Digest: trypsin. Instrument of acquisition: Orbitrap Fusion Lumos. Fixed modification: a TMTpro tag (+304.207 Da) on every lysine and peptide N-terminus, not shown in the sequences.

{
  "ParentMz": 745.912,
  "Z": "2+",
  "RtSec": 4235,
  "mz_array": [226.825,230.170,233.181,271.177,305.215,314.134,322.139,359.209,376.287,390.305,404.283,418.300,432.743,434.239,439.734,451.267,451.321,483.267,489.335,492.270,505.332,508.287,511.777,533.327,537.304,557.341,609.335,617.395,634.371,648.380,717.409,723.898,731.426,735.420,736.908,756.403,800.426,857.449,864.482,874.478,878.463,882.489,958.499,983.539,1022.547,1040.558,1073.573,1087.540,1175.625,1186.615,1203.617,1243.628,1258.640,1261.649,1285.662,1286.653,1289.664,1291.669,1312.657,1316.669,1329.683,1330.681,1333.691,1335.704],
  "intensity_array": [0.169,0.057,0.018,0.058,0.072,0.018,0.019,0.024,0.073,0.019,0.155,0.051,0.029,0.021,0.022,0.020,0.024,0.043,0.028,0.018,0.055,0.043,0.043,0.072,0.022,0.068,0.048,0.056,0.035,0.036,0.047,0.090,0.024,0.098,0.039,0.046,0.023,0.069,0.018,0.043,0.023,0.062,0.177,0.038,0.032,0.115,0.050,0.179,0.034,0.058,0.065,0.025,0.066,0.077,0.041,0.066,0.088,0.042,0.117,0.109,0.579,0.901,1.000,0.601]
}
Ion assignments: y3 +YLR = 451.267, y4 +G = 508.287, y5 +T = 609.335, y6 +F = 756.403, y7 +T = 857.449, y8 +T = 958.499, y9 +E = 1087.540, b1 +V = 404.283, b2 +E = 533.327, b3 +T = 634.371, b4 +T = 735.420, b5 +F = 882.489, b6 +T = 983.539, b7 +G = 1040.558, b8 +Y = 1203.617, y2-NH3 = 271.177, y3-NH3 = 434.239, b4-H2O = 717.409, b5-H2O = 864.482, b7-H2O = 1022.547, a1 = 376.287, a2 = 505.332, a8 = 1175.625, prec-H2O^2+ = 736.908, TGY internal = 322.139, whole tag = 305.215
What it could be: {"VETTFTGYLR": 0.99}
PTMs: only the fixed ones | Calculated monoisotopic mass: 1489.8101 Da | Share of listed intensity explained: 26% | Bonds covered: 8 of 9 | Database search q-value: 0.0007 | Taxon: Bdellovibrio bacteriovorus